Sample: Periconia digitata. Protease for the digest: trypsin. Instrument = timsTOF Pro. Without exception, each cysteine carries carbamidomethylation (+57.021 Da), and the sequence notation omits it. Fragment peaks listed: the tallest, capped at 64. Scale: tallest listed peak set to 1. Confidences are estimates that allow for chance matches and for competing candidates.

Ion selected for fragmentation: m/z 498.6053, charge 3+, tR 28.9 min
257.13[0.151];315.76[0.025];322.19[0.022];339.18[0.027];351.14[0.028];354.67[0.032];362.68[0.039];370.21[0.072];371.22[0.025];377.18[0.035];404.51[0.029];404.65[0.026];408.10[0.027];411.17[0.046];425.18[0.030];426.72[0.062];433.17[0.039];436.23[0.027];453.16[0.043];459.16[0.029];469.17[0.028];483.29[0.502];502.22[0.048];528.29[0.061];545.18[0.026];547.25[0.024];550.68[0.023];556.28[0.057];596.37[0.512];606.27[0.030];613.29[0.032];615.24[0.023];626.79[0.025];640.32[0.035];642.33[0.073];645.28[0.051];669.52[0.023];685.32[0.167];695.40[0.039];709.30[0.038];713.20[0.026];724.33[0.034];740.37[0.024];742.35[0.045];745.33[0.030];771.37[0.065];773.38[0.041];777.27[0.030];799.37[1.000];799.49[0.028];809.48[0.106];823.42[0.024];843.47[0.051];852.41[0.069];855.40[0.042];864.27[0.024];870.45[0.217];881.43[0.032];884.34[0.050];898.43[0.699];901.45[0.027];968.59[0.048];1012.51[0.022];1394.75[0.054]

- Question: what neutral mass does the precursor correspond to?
  1492.794 Da, from (m/z − 1.00728) × 3.

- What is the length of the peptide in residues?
  Residues: 14.

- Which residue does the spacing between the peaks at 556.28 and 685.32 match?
  With a residue mass of 129.04, glutamate (E) matches the gap of 129.04.

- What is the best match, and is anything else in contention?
  ALHSFEGGVIIITH
Match probability: 0.99

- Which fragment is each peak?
  b8 (799.37); b9 (898.43); y5 (596.37); y4 (483.29); b6 (685.32); y2 (257.13); y8 (809.48); y3 (370.21); a8 (771.37); a5 (528.29); b5 (556.28); b7 (742.35); b7-H2O (724.33); b3 (322.19)